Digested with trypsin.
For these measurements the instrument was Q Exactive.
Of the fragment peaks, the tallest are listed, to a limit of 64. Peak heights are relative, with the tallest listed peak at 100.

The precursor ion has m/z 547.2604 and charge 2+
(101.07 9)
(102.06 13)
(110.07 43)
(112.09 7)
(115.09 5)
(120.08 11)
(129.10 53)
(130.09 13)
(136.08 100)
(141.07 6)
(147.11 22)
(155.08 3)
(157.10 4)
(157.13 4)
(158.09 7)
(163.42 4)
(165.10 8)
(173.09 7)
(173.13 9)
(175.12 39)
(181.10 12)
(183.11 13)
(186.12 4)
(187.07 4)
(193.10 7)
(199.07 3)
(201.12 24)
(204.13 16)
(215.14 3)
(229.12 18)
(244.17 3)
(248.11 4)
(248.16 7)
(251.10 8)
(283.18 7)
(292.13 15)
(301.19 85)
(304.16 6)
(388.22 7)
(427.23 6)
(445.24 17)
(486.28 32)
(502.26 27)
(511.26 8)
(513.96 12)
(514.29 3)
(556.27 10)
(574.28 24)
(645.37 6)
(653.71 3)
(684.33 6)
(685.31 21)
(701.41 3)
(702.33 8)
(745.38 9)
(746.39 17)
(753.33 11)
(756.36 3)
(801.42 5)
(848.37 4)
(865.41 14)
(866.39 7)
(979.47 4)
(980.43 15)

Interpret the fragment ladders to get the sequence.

Precursor m/z 547.2604, charge 2+, neutral mass 1092.506 Da.

y series (read from the C-terminus; start 19.018, water plus a proton):
y1 147.11: +128.09 = K
y2 204.13: +57.02 = G
y3 301.19: +97.06 = P
y4 388.22: +87.03 = S
y5 445.24: +57.02 = G
y6 574.28: +129.04 = E
y7 702.33: +128.05 = Q
y8 865.41: +163.08 = Y
y9 980.43: +115.02 = D
Whole peptide (MH+) minus the last y ion: 113.08 = L/I

This spectrum was matched to LDYQEGSPGK, which has a computed mass of 1092.509 Da. Note that the steps do not separate L from I.

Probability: 0.99
Matched peaks:
imm(Y)	136.08
y3	301.19
y1-H2O	129.10
a2	201.12
y6	574.28
y1	147.11
y7-NH3	685.31
b2	229.12
y5	445.24
y2	204.13
y9	980.43
internal-YQ	292.13
y8	865.41
y1-NH3	130.09
imm(E)	102.06
y6-H2O	556.27
imm(Q)	101.07
y7	702.33
y3-H2O	283.18
y4	388.22
y7-H2O	684.33
y5-H2O	427.23
y2-H2O	186.12
y8-NH3	848.37
internal-EG	187.07
internal-PG	155.08